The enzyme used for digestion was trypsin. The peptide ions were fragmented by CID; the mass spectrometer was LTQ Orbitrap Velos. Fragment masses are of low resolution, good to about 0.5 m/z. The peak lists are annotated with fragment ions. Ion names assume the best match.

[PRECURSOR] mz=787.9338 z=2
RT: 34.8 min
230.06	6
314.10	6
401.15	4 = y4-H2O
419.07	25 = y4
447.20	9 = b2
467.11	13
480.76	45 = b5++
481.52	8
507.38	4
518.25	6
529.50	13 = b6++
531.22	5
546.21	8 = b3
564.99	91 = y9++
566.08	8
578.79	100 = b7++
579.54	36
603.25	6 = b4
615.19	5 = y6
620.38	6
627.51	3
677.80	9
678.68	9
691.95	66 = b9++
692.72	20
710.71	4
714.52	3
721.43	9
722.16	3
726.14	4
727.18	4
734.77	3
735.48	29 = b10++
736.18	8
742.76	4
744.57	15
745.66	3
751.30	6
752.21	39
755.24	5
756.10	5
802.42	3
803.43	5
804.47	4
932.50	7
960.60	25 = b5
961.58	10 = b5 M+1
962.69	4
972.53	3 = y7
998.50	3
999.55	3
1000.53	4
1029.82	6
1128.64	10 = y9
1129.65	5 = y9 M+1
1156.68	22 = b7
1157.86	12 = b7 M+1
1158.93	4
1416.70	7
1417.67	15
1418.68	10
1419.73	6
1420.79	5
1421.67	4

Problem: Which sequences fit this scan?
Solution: [TMT6plex]-GC[Carbamidomethyl]VGK[TMT6plex]PVPESS (99%)

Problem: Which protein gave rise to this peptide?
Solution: Uncharacterized protein (PCAL00307_LOCUS6622, A0A7S3ZRC3), residues 724 to 734.

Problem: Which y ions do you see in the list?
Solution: y4, y6, y7 and y9.